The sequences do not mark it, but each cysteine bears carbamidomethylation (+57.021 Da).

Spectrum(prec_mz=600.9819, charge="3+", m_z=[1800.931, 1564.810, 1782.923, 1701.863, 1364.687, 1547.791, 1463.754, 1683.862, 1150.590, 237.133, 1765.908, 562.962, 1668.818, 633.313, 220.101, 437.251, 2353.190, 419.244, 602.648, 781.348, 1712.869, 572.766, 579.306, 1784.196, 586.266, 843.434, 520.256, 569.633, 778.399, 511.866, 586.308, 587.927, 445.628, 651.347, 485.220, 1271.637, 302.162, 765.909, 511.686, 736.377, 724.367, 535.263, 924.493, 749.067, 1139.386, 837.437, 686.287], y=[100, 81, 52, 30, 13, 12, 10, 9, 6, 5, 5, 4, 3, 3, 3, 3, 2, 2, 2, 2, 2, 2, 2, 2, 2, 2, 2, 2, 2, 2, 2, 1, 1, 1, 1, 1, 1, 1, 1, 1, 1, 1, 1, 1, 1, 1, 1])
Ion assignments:
| m/z | ion |
|---|---|
| 1150.59 | y9+ |
| 633.31 | y10++ +D |
| 1364.69 | y11+ +V |
| 1463.75 | y12+ +V |
| 1564.81 | y13+ +T |
| 1701.86 | y14+ +H |
| 237.13 | b2+ +VH |
| 437.25 | b4+ +TV |
| 651.35 | b6+ +VD |
| 1683.86 | y14-H2O+ |
| 419.24 | b4-H2O+ |
| 736.38 | b13-H2O++ |
| 1800.93 | prec+ |
| 485.22 | int. QQPM |
Top candidate: VHTVVDRPQQPMTHR (90%)
PTMs: none | Chemical formula: C76H125N27O22S | Monoisotopic mass: 1799.9213 Da | Precursor mass error: +1.4 ppm | Matched intensity: 69% | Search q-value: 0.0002 | Species: Homo sapiens

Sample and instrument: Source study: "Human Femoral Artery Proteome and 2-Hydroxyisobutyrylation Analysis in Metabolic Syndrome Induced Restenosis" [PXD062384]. In terms of species, the sample is from Homo sapiens. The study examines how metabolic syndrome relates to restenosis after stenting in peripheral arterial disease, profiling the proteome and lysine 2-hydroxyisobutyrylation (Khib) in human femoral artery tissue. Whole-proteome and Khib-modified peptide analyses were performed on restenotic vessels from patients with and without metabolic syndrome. For digestion, trypsin was used. The measurements were made on timsTOF Pro. The software merged each recognised isotope cluster into one peak at charge 1.